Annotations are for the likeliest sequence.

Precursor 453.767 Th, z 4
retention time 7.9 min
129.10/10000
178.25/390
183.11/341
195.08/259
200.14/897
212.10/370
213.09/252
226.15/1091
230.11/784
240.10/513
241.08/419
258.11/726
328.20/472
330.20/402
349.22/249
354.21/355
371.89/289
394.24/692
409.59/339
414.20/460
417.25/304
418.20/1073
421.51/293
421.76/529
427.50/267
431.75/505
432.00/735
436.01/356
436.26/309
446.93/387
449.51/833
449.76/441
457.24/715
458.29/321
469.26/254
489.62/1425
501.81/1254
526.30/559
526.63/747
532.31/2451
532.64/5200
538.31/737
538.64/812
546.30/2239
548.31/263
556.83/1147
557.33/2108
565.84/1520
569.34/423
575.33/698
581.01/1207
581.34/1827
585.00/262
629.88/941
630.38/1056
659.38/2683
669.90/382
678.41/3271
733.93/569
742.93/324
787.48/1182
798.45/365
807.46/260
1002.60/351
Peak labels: y3 at 418.20, y4 at 546.30, y5 at 659.38, y5^2+ at 330.20, y6 at 787.48, y6^2+ at 394.24, y7^2+ at 458.29, y8 at 1002.60, y8^2+ at 501.81, y9^2+ at 565.84, y10^2+ at 629.88, y11^2+ at 678.41, y12^2+ at 742.93, y13^3+ at 538.31, y14^3+ at 581.01, y14^4+ at 436.01, b2 at 200.14, b3 at 328.20, b4 at 457.24, y9-18^2+ at 556.83, y9-17^2+ at 557.33, y11-17^2+ at 669.90, y12-18^2+ at 733.93, y13-17^2+ at 798.45, b2-17 at 183.11, prec-17^4+ at 449.51, PK internal at 226.15, QE-28 internal at 230.11, QE-18 internal at 240.10, QE internal at 258.11, PKQ internal at 354.21, PKQSK internal at 569.34, y14^4+ 13C at 436.26, prec-17^4+ 13C at 449.76, y13^3+ 13C at 538.64, y14^3+ 13C at 581.34, y10^2+ 13C at 630.38
Sequence: AKQEPKQSKKLKNRE
ID confidence: almost certain, 99%
Bonds covered: 12 of 14; Neutral mass: 1811.039 Da

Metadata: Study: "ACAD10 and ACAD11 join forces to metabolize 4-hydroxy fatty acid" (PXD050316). Sampled organism(s): Homo sapiens. Experimental condition: material: cell lysate affinity pull-down; extract: anti-HA pull-down. Cleaved with Glu-C. Acquired on Orbitrap Fusion Lumos with HCD.